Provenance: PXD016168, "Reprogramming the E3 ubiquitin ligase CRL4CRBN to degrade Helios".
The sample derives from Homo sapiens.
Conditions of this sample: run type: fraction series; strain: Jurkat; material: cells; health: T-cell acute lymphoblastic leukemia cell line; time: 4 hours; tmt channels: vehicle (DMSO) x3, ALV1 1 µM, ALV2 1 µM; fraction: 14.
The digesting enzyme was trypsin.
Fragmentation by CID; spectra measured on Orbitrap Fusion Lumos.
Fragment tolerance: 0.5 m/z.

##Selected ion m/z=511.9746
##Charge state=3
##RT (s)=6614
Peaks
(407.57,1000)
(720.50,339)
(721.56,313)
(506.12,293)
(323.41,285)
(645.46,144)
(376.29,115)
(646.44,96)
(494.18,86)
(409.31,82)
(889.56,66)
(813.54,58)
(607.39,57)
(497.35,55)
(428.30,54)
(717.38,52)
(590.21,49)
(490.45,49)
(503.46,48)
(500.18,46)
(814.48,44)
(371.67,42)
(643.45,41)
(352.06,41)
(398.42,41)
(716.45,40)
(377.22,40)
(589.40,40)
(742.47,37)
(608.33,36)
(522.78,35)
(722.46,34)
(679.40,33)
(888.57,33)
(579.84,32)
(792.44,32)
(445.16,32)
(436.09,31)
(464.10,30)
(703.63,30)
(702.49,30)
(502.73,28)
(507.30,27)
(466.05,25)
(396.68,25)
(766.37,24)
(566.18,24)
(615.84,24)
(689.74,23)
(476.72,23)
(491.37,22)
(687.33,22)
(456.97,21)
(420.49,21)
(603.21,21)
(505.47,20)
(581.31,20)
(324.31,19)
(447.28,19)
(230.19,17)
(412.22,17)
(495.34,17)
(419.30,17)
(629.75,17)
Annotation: y1 (376.29), y4 (717.38), b4 (716.45), b5^2 (409.31), precursor-18^3 (506.12), y1 isotope (377.22)
Best candidate: (+229.16)-MELLTNNLK(+229.16), 0.90
Formula: C62[13C]8H122N14[15N]2O19S | Calculated mass: 1532.9002 Da | Precursor error: +1.2 ppm | Intensity explained: 14% | From protein: Olfactory receptor 4A15 (OR4A15, Q8NGL6) | Species: Homo sapiens | Measured neutral mass: 1532.902 Da | Residues whose order the peaks leave open: M1-L4, N6-L8